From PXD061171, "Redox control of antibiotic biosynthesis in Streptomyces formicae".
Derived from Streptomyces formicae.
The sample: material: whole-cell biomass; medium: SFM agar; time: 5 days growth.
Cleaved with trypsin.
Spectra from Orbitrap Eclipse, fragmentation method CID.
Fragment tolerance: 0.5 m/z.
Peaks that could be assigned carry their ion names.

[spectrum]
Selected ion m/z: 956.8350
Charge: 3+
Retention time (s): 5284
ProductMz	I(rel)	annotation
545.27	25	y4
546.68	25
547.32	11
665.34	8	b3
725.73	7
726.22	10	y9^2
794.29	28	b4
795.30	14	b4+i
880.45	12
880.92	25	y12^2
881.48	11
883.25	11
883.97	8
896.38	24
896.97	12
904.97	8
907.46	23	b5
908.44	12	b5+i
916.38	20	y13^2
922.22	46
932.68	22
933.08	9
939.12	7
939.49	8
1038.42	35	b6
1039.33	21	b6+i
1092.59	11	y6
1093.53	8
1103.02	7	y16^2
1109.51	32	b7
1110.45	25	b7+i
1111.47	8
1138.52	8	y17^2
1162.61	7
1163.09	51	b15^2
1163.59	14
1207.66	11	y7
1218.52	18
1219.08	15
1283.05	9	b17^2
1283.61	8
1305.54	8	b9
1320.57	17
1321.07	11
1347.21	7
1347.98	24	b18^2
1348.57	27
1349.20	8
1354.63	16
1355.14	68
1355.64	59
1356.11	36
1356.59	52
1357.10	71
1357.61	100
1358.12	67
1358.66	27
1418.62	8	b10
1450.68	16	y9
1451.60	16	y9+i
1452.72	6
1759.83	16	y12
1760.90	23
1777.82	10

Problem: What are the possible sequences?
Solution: {"(tmtpro)-EC(cam)AELMAPVLGWDK(tmtpro)DQIER": "99%"}

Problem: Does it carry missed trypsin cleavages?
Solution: Missed after K14; count 1.

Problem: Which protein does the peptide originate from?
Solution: glycerol-3-phosphate dehydrogenase (KY5_4861, A0A291QDU9), residues 513 to 531.

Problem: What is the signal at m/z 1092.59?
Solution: The signal at m/z 1092.59 corresponds to y6, namely the last 6 residues (KDQIER), charge 1+.

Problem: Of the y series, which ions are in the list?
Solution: y4, y6, y7, y9, y12, y13, y16 and y17.